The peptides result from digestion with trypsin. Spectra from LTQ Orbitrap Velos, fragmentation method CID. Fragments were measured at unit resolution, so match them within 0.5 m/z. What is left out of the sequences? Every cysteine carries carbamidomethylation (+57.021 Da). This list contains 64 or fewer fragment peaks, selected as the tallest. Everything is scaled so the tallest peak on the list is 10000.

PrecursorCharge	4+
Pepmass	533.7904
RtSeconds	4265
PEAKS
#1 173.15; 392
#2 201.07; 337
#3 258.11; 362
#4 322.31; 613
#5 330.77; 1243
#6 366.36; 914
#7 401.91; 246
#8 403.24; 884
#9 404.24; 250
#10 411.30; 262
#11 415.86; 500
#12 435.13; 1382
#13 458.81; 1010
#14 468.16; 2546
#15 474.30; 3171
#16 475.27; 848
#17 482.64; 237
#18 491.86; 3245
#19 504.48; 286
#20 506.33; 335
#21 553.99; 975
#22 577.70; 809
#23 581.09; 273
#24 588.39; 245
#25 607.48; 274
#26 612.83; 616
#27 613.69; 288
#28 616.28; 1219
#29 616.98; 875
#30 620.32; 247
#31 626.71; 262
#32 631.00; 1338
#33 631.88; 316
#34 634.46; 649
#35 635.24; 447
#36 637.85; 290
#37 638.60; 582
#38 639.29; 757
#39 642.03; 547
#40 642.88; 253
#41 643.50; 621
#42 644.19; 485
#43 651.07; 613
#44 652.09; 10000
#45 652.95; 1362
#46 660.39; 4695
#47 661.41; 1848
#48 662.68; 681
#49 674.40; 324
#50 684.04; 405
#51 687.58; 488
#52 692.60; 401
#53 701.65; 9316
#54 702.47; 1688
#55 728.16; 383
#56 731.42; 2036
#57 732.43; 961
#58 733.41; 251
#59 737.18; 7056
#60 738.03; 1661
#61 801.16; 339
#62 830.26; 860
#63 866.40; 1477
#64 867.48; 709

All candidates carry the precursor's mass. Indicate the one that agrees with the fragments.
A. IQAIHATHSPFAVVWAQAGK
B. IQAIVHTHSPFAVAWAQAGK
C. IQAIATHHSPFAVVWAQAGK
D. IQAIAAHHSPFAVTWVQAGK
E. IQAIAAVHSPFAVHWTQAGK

Candidate B. The counts of b and y ions that match are 19 for A, 24 for B, 18 for C, 10 for D and 10 for E.

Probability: 0.99
Explained peaks: 403.24 y4+, 474.30 y5+, 660.39 y6+, 330.77 y6++, 731.42 y7+, 366.36 y7++, 616.98 y12++, 631.00 y18+++, 616.28 b11++, 652.09 b12++, 435.13 b12+++, 701.65 b13++, 468.16 b13+++, 737.18 b14++, 491.86 b14+++, 830.26 b15++, 553.99 b15+++, 577.70 b16+++, 404.24 y4+ iso1, 475.27 y5+ iso1, 661.41 y6+ iso1, 732.43 y7+ iso1